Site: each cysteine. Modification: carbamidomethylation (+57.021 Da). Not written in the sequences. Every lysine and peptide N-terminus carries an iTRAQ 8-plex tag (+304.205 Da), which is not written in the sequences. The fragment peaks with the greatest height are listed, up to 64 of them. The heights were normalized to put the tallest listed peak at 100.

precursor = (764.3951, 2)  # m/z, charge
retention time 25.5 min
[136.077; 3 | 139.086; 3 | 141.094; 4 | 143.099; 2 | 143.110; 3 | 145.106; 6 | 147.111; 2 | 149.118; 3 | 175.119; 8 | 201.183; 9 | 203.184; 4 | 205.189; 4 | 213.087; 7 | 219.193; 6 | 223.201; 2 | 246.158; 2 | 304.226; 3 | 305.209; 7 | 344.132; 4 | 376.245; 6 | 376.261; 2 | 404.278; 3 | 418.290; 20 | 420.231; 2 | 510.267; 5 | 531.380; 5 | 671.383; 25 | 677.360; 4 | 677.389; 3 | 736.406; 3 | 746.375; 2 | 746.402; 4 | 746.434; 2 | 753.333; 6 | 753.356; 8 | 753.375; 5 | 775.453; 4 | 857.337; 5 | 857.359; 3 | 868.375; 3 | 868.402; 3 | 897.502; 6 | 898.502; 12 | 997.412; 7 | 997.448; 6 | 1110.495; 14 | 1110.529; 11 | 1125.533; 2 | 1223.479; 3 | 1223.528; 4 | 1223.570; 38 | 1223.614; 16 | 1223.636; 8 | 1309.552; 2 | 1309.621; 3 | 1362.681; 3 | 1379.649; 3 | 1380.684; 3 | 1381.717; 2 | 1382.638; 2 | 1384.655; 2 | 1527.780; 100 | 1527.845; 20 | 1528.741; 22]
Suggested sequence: LIEDNEYTAR
Confidence: 99%
Modified residues: only the fixed ones
Calculated mass: 1526.7883 Da
Intensity explained: 16%
Residues the ladder does not order: N5-E6, Y7-T8
Peak labels: {"immonium Y": 136.077, "y1": 175.119, "y2": 246.158, "b1": 418.290, "y4": 510.267, "b2": 531.380, "y6": 753.356, "b4": 775.453, "y7": 868.375, "y8": 997.412, "y9": 1110.495}

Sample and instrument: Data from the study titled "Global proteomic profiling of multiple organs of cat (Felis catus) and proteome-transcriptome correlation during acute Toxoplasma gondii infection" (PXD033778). organism=Felis catus. Sample conditions: time: 7 days post-infection. Digest: trypsin. Analysis was carried out on TripleTOF 5600.